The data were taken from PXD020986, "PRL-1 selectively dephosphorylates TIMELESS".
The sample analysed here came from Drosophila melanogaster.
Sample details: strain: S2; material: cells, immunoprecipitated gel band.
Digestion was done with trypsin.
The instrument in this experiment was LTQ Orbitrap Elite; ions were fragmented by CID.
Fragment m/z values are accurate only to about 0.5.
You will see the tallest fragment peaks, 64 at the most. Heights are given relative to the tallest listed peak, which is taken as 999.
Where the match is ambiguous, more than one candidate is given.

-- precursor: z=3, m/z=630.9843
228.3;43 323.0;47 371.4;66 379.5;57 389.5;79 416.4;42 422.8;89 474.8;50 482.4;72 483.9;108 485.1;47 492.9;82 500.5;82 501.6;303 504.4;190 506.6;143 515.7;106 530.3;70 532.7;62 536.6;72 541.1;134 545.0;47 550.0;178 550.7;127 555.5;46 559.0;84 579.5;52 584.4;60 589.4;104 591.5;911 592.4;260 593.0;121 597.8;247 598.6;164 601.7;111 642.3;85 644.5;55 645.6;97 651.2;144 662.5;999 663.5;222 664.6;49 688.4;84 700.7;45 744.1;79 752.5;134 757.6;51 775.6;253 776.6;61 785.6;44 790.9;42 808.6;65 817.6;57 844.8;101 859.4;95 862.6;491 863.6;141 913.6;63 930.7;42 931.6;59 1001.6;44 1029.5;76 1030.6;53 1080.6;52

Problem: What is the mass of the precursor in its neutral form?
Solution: 1889.931 Da. Working: subtract the proton mass 1.00728 from the m/z, then multiply by 3.

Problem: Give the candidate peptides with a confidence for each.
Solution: EKELNSDNVSLASDLTR
Posterior probability: 0.99
Also possible: none

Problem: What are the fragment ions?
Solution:
- y(3)-H2O, 371.4
- y(3), 389.5
- b(4)-H2O, 482.4
- b(4), 500.5
- y(4), 504.4
- b(9)-H2O++, 506.6
- b(9)++, 515.7
- b(10)-H2O++, 550.0
- b(10)++, 559.0
- y(5), 591.5
- y(5) isotope, 592.4
- y(6)-H2O, 644.5
- b(12)++, 651.2
- y(6), 662.5
- y(6) isotope, 663.5
- y(7)-H2O, 757.6
- y(7), 775.6
- y(7) isotope, 776.6
- y(15)++, 817.6
- y(8), 862.6
- y(8) isotope, 863.6

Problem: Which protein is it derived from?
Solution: Protein timeless (tim, P49021), residues 1361 to 1377.